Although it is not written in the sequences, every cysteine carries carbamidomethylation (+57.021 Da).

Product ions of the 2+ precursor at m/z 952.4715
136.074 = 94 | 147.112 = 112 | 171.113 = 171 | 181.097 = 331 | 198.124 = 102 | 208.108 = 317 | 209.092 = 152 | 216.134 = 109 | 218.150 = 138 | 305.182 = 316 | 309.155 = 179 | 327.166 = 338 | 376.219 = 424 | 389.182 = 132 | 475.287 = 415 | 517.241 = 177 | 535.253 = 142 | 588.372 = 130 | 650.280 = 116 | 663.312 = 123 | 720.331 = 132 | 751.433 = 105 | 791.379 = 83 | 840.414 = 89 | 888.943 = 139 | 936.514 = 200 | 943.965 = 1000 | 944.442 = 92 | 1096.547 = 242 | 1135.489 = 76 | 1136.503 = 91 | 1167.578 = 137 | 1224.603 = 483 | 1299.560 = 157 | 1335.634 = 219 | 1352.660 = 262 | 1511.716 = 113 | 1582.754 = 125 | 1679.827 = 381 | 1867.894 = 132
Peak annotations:
| m/z | ion |
|---|---|
| 943.97 | parent-NH3^2 |
| 1224.60 | y12 |
| 376.22 | y4 |
| 475.29 | y5 |
| 327.17 | internal PTQ |
| 208.11 | b2-H2O |
| 305.18 | y3 |
| 1352.66 | y13 |
| 1096.55 | y10 |
| 1335.63 | y13-NH3 |
| 936.51 | y9 |
| 309.16 | internal PTQ-H2O |
| 171.11 | internal VA |
| 209.09 | b2-NH3 |
| 535.25 | b5-NH3 |
| 218.15 | y2 |
| 1167.58 | y11 |
| 720.33 | b7-NH3 |
| 588.37 | y6 |
| 663.31 | b6-NH3 |
| 147.11 | y1 |
| 751.43 | y7 |
| 198.12 | a2 |
| 136.07 | imm(Y) |
| 1135.49 | b11-H2O |
Likeliest peptide: QPPTQQGACGQYIVASAK
Conf.: very likely
Not ruled out: nothing close
Modifications: only the fixed ones
Monoisotopic mass: 1902.9258 Da
Bonds covered: 12 of 17
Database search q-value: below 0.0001
Protein match: Enoyl reductase (ER) domain-containing protein (SMACR_05628, A0A8S8ZIR0)
Position in protein: 107-124
Organism: Sordaria macrospora

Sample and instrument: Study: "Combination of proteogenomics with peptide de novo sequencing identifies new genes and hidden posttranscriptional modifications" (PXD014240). Source organism: Sordaria macrospora. Recorded for this sample: strain: R19027 (wild type); genotype: wild type; genome: PRJNA391581; material: mycelium; time: 7 days; medium: BMM liquid medium; method: trypsin digestion, pH 8. Proteolysis: trypsin.